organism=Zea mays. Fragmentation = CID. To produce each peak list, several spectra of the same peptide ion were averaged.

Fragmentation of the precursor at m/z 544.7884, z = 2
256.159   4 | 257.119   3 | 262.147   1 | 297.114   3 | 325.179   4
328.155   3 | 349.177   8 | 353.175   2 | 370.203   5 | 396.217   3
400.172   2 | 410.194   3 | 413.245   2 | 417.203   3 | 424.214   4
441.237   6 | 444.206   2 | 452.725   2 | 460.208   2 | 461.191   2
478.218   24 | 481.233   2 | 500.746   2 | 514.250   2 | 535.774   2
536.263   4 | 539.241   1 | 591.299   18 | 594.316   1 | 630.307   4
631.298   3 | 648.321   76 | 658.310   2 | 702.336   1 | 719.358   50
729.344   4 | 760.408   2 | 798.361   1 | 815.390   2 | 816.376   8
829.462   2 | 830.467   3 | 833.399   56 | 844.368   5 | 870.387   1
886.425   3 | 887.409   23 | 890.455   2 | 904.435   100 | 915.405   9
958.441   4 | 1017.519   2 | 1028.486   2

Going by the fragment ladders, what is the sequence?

The precursor at m/z 544.7884 with charge 2+ has a neutral mass of 1087.562 Da.

y ions read from the C-terminal end; the starting point is water plus a proton (19.018):
y2 262.147: +243.129 = a gap, perhaps D + K, or R + S
y3 349.177: +87.030 = S
y4 478.218: +129.041 = E
y5 591.299: +113.081 = L/I
y6 648.321: +57.022 = G
y7 719.358: +71.037 = A
y8 833.399: +114.041 = N
y9 904.435: +71.036 = A
y10 1017.519: +113.084 = L/I
Step from the last y ion to MH+: 71.05 = A

b ladder as read from the N-terminus, with a proton (1.007) as the base:
b(n) 256.159: +255.152 = a gap, perhaps R + V
b(n) 370.203: +114.044 = N
b(n) 441.237: +71.034 = A

Putting the steps together: ALANAGLES[243.129]. This is not a full sequence. Read L as L or I.

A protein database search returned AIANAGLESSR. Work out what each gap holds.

Gap 243.129 -> SR (243.133)
Peptide mass: 1087.562 Da (calculated).

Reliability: very high
Assignments: 256.16 is b3+; 257.12 is ANA internal; 262.15 is y2+; 349.18 is y3+; 353.18 is b4-NH3+; 370.20 is b4+; 413.25 is a5+; 417.20 is y8++; 424.21 is b5-NH3+; 441.24 is b5+; 444.21 is y9-NH3++; 452.73 is y9++; 460.21 is y4-H2O+; 461.19 is y4-NH3+; 478.22 is y4+; 481.23 is b6-NH3+; 500.75 is y10-NH3++; 535.77 is parent-H2O++; 536.26 is parent-NH3++; 591.30 is y5+; 594.32 is b7-NH3+; 630.31 is y6-H2O+; 631.30 is y6-NH3+; 648.32 is y6+; 702.34 is y7-NH3+; 719.36 is y7+; 815.39 is y8-H2O+; 816.38 is y8-NH3+; 833.40 is y8+; 886.43 is y9-H2O+; 887.41 is y9-NH3+; 904.44 is y9+; 1017.52 is y10+